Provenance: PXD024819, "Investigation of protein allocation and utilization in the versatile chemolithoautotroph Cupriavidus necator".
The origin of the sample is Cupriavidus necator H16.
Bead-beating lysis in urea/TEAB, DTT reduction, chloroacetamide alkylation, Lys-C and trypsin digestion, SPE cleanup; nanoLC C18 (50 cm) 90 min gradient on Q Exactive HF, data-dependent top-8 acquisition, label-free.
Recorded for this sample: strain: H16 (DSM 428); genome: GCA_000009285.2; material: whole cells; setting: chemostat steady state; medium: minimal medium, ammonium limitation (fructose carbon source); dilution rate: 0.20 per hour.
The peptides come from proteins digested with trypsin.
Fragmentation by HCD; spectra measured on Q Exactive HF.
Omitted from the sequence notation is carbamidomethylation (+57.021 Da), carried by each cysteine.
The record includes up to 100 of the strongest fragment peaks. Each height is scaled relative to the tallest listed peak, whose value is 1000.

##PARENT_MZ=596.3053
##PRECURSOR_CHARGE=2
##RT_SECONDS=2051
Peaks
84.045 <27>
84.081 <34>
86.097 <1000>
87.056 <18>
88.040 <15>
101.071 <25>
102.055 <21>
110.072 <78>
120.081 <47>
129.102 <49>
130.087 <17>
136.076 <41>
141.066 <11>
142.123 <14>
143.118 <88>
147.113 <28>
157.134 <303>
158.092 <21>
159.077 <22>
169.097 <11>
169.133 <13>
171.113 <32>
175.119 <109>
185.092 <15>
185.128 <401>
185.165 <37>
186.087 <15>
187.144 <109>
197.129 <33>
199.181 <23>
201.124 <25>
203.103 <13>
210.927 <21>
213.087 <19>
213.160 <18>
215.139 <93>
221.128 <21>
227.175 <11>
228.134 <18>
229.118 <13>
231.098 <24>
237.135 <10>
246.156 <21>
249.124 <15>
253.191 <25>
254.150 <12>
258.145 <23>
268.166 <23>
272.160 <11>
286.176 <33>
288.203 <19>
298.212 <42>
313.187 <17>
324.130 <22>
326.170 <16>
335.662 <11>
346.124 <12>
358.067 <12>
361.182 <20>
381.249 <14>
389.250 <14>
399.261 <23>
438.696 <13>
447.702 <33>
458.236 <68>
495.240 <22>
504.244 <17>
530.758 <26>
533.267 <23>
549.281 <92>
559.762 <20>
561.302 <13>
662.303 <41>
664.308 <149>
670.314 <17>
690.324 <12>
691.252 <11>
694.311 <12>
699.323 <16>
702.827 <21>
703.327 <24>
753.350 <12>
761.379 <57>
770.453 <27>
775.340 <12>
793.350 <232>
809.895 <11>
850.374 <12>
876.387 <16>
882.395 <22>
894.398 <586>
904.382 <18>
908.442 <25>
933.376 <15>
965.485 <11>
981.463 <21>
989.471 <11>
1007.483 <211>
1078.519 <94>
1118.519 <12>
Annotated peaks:
y1 175.119
y2 288.203
y3 389.250
y4 549.281
y5 664.308
y6 793.350
y7 894.398
y7²⁺ 447.702
y8 1007.483
y8²⁺ 504.244
y9 1078.519
b2 185.128
b3 298.212
b4 399.261
y1-NH3 158.092
y6-H2O 775.340
y7-H2O 876.387
y7-H2O²⁺ 438.696
y8-H2O 989.471
y8-H2O²⁺ 495.240
y9-H2O²⁺ 530.758
b4-H2O 381.249
a2 157.134
int(IT-CO) 187.144
int(IT-H2O) 197.129
int(TE-CO) 203.103
int(TE-H2O) 213.087
int(IT) 215.139
int(TE) 231.098
int(AIT-H2O) 268.166
int(AIT) 286.176
int(TED) 346.124
imm. E-H2O 84.045
imm. L/I 86.097
imm. D 88.040
imm. E 102.055
Candidates: {"LAITEDCTLR": "very strong, 99%"}
PTMs: only the fixed ones | Molecular formula: C49H86N14O18S | Calculated monoisotopic mass: 1190.5965 Da | Precursor mass error: -0.4 ppm | Share of listed intensity explained: 72% | Bond coverage: 9 of 9 | Source protein: MBL fold metallo-hydrolase (H16_B1588, Q0K0U9)